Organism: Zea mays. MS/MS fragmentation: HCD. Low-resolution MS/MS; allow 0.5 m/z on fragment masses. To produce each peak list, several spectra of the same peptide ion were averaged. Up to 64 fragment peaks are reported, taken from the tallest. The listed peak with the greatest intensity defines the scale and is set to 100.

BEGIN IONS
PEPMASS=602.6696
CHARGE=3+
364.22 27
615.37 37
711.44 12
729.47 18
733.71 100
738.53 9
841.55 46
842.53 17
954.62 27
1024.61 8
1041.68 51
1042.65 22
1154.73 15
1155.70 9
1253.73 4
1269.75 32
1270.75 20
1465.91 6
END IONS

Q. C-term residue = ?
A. Lysine, K.

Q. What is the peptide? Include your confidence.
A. LNLPVDLSLILNHC[Carbamidomethyl]GK (99%)

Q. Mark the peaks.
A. [(364.22, "y(3)"), (615.37, "y(5)"), (711.44, "y(6)-NH3"), (733.71, "y(13) 2+"), (841.55, "y(7)"), (842.53, "y(7) isotope"), (954.62, "y(8)"), (1024.61, "y(9)-NH3"), (1041.68, "y(9)"), (1042.65, "y(9) isotope"), (1154.73, "y(10)"), (1155.70, "y(10) isotope"), (1269.75, "y(11)"), (1270.75, "y(11) isotope"), (1465.91, "y(13)")]

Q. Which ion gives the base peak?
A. m/z 733.71 represents y(13) 2+, namely the last 13 residues (PVDLSLILNHCGK), charge 2+.

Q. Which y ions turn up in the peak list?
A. y3, y5, y7, y8, y9, y10, y11 and y13.

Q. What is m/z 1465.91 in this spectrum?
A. m/z 1465.91 is due to y(13), that is, the last 13 residues (PVDLSLILNHCGK), charge 1+.